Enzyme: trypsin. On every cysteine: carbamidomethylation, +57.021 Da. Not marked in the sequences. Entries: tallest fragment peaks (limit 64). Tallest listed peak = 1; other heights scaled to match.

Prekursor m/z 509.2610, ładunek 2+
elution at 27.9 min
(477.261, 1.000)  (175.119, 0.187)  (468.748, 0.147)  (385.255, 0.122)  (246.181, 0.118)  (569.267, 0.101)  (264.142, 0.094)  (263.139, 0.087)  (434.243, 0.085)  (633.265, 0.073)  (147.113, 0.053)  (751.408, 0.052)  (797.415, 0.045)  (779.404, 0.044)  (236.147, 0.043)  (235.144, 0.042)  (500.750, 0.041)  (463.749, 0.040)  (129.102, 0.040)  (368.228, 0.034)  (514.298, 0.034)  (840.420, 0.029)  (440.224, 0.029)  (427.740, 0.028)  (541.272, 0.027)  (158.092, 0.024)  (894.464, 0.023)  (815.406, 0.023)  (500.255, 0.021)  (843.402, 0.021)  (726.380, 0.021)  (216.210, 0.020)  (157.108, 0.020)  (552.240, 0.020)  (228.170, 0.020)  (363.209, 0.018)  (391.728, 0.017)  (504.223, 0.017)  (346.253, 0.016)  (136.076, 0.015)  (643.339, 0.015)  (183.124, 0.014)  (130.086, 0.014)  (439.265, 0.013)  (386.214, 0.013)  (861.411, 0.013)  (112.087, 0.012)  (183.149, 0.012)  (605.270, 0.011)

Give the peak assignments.
- 175.119: y1
- 385.255: y3
- 514.298: y4
- 643.339: y5
- 861.411: y7
- 504.223: b4
- 633.265: b5
- 843.402: b7
- 157.108: y1-18
- 158.092: y1-17
- 368.228: y3-17
- 726.380: y6-64
- 797.415: y7-64
- 440.224: b4-64
- 569.267: b5-64
- 779.404: b7-64
- 605.270: a5
- 815.406: a7
- 477.261: precursor-64^2
- 500.255: precursor-18^2
- 500.750: precursor-17^2
- 112.087: imm. R-17

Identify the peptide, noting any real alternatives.
RAM(ox)EEPLR 99%

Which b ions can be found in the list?
b4, b5 and b7.